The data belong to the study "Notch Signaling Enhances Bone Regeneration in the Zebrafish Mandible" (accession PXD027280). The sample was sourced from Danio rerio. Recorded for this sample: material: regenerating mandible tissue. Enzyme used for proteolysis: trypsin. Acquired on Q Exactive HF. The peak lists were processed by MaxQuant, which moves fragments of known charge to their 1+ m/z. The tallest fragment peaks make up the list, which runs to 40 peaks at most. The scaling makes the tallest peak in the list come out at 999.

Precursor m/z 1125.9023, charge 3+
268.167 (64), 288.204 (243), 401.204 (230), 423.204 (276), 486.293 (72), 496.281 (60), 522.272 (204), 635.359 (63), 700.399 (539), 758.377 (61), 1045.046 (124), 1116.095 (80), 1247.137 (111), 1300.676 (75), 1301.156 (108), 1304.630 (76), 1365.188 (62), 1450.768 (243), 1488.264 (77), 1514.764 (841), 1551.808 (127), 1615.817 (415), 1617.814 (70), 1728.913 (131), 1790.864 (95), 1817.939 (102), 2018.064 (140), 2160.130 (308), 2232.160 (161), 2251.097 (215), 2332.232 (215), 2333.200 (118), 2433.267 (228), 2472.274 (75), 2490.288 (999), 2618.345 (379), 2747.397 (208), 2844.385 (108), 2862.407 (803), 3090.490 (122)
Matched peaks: {"268.167": "b3-H2O", "401.204": "b4", "496.281": "b5-H2O", "700.399": "y6", "758.377": "y13-NH3²⁺", "1045.046": "y19²⁺", "1116.095": "y21²⁺", "1300.676": "y25-H2O²⁺", "1301.156": "y25-NH3²⁺", "1365.188": "y26-H2O²⁺", "1488.264": "y28²⁺", "1514.764": "y13-H2O", "1615.817": "b17", "1817.939": "y16", "2018.064": "y18", "2160.130": "y20", "2332.232": "y22", "2433.267": "y23", "2472.274": "y24-H2O", "2490.288": "y24", "2618.345": "y25", "2747.397": "y26", "2844.385": "y27-H2O", "2862.407": "y27", "3090.490": "y29"}
Plausible peptides:
  ATLDIDEQGTTAAAVTGVEIRPTSYDPLS[Formyl]DLK: 35%